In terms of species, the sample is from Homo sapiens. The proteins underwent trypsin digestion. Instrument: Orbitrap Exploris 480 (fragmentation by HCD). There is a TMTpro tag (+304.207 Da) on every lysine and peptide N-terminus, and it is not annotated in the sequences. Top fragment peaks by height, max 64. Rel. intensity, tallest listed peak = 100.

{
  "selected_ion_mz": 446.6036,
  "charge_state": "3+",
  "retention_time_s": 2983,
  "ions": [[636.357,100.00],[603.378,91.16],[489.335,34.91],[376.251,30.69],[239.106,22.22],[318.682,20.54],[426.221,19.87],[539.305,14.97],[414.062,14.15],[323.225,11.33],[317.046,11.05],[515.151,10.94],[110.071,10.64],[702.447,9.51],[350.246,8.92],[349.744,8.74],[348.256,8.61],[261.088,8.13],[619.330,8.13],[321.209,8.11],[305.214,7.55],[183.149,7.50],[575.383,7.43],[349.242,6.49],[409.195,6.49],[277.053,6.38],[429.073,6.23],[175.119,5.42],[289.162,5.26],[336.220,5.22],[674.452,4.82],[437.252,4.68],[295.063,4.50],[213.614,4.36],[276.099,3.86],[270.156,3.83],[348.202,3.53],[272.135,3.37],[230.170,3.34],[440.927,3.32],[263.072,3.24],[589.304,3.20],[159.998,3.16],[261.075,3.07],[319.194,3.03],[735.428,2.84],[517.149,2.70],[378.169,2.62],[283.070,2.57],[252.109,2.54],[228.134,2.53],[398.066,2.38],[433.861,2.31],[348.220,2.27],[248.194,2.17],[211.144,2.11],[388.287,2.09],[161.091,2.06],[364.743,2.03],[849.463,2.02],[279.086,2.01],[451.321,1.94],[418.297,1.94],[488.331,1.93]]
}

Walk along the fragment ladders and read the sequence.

The neutral mass of the precursor (m/z 446.6036, 3+) is 1336.789 Da.

Reading from the C-terminal end, the y series starts at water plus a proton (19.018):
y1 175.119: +156.101 = R
y2 289.162: +114.043 = N
y3 426.221: +137.059 = H
y4 539.305: +113.084 = L/I
y5 636.357: +97.052 = P
y6 735.428: +99.071 = V
y7 849.463: +114.035 = N
From the last y ion to the whole peptide (MH+): 488.33 = a gap that may be A + L/I, after taking off the terminal +304.21 (this step gives no order)

The b series is read from the N-terminus and starts from a proton (1.007):
b1 376.251: +375.244 = A with the terminal +304.21
b2 489.335: +113.084 = L/I
b3 603.378: +114.043 = N
b4 702.447: +99.069 = V

Peptide match ALNVPLHNR; calc. mass 1336.790 Da. Telling L from I takes more than these masses.

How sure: 99%
Annotation:
ion	m/z
imm H	110.07
y1	175.12
int PL-CO	183.15
int PL	211.14
y3++	213.61
int LN	228.13
int HN	252.11
y4++	270.16
y2-NH3	272.14
y2	289.16
tag ion	305.21
y5++	318.68
int PLH	348.20
a1	348.26
b1	376.25
y3-NH3	409.20
y3	426.22
precursor-NH3+++	440.93
b2	489.34
y4	539.31
a3	575.38
b3	603.38
y5-NH3	619.33
y5	636.36
a4	674.45
b4	702.45
y6	735.43
y7	849.46